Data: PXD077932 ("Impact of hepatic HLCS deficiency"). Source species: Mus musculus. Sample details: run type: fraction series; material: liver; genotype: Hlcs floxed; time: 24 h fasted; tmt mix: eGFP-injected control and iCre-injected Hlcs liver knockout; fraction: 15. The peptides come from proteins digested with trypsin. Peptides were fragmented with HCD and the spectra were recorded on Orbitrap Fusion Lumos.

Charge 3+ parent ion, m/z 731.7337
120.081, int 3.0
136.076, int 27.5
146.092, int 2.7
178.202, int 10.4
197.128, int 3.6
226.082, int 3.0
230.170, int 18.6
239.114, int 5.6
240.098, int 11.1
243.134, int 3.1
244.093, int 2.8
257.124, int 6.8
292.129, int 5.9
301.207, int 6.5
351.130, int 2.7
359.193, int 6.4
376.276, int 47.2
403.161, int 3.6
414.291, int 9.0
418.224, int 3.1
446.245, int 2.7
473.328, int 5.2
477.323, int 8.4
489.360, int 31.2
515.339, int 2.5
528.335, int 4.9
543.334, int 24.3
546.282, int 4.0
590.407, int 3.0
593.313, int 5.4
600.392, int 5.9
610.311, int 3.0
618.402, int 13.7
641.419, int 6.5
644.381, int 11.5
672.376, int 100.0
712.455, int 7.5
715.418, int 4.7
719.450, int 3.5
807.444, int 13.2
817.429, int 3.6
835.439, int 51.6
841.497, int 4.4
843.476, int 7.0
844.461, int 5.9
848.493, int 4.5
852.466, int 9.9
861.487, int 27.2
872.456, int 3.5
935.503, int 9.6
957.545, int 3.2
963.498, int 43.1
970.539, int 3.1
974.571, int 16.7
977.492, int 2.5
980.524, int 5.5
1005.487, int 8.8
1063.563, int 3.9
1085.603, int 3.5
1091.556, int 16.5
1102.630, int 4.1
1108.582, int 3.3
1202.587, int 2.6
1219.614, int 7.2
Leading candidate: (tmt)-ALEEYQQQLENELK(tmt) (confidence 99%)
Modified residues: a TMT 6/10/11-plex tag on the N-terminus and a TMT 6/10/11-plex tag on K14; Chemical formula: C91[13C]8H159N21[15N]2O32; Error: +2.8 ppm; Explained intensity: 78%; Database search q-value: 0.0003; Protein match: Utrophin (Utrn, E9Q6R7); Location: 892-905
Assigned peaks:
* 136.076 = Y immonium
* 226.082 = internal-EN-H2O
* 230.170 = intact tag
* 243.134 = internal-LE
* 244.093 = internal-EN
* 257.124 = internal-QQ
* 292.129 = internal-YQ
* 301.207 = b1
* 376.276 = y1
* 414.291 = b2
* 489.360 = y2
* 515.339 = a3
* 543.334 = b3
* 600.392 = y3-H2O
* 618.402 = y3
* 644.381 = a4
* 672.376 = b4
* 715.418 = y4-NH3
* 807.444 = a5
* 817.429 = b5-H2O
* 835.439 = b5
* 843.476 = y5-H2O
* 844.461 = y5-NH3
* 861.487 = y5
* 935.503 = a6
* 957.545 = y6-NH3
* 963.498 = b6
* 974.571 = y6
* 1063.563 = a7
* 1085.603 = y7-NH3
* 1091.556 = b7
* 1102.630 = y7
* 1202.587 = b8-NH3
* 1219.614 = b8